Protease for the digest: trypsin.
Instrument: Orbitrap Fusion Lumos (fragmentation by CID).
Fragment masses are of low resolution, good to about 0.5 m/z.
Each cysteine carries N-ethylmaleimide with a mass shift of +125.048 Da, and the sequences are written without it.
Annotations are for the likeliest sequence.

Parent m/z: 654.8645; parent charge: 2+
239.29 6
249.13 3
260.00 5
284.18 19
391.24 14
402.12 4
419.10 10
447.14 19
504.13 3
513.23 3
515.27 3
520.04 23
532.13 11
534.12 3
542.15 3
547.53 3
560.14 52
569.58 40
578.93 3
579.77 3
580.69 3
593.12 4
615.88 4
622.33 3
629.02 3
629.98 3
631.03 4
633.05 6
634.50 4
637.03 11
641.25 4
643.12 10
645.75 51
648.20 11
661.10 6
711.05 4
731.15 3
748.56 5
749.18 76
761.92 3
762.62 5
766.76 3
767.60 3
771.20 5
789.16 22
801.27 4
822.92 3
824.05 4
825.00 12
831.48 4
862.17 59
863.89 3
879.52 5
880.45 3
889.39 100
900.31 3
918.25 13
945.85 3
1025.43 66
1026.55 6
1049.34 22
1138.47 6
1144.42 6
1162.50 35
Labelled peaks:
y(2)	260.00
y(3)	391.24
y(4)	520.04
y(5)	648.20
y(6)	749.18
y(7)	862.17
y(8)	1025.43
y(8)^2	513.23
y(9)	1138.47
y(9)^2	569.58
b(3)	284.18
b(4)	447.14
b(5)	560.14
b(6)	661.10
b(7)	789.16
b(8)	918.25
b(9)	1049.34
b(10)	1162.50
y(5)-NH3	631.03
y(6)-H2O	731.15
b(5)-H2O	542.15
b(6)-H2O	643.12
b(7)-H2O	771.20
b(8)-H2O	900.31
b(10)-H2O	1144.42
a(4)	419.10
a(5)	532.13
p-H2O^2	645.75
y(8) iso1	1026.55
Top hit: GLLYLTQEMLK (0.99)
Modifications: none
Formula: C60H101N13O17S
Calculated mass: 1307.7159 Da
Specificity: one end was not made by the enzyme
Order taken from the database: G1-L2